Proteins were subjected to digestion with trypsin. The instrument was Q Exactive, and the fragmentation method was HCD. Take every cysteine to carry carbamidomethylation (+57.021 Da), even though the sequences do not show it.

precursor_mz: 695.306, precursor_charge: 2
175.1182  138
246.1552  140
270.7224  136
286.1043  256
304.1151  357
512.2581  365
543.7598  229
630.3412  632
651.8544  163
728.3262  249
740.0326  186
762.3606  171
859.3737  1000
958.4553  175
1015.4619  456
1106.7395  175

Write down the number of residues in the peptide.
13 residues long.

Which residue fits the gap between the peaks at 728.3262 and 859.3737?
Observed difference: 131.0475. Matching residue: methionine (M). Residue mass: 131.0405.

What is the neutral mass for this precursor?
1388.597 Da, obtained as 2 × (m/z − 1.00728).

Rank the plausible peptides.
STDAGVMTDHEAR [secure]

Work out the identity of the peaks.
175.1182  y1
246.1552  y2
286.1043  b3-H2O
304.1151  b3
512.2581  y4
543.7598  y10++
728.3262  y6
859.3737  y7
958.4553  y8
1015.4619  y9

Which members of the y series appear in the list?
y1, y2, y4, y6, y7, y8, y9 and y10.

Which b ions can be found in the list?
b3.

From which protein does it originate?
Small ribosomal subunit protein uS8 (rpsH, O67566), residues 143 to 155.